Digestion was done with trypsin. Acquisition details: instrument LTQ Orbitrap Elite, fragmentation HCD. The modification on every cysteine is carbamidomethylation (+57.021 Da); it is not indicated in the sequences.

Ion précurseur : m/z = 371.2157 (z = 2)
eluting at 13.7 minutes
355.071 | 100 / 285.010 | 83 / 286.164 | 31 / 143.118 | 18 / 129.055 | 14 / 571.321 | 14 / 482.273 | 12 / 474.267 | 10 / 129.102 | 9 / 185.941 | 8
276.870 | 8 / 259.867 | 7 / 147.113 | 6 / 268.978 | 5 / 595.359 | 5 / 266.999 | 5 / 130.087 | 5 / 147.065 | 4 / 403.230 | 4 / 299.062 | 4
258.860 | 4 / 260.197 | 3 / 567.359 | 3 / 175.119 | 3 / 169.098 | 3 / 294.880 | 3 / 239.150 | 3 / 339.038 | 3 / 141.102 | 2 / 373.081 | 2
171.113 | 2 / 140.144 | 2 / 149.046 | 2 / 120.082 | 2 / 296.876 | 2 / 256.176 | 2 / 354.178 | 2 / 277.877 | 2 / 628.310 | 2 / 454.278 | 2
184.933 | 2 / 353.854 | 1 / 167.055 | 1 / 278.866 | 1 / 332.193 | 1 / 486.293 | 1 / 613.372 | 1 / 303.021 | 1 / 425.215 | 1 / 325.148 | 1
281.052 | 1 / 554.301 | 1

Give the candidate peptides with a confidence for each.
GIPAANAK (confidence 0.99)

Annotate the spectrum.
y1 147.113, y3 332.193, y4 403.230, y5 474.267, y6 571.321, y6²⁺ 286.164, b2 171.113, y1-H2O 129.102, y1-NH3 130.087, a2 143.118, internal PAAN 354.178, internal PAANA 425.215

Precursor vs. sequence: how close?
Calculation gives m/z 371.2163, hence an error of -1.7 ppm.

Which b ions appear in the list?
b2.

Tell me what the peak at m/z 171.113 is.
Peak m/z 171.113 -> b2: the first 2 residues (GI), charge 1+.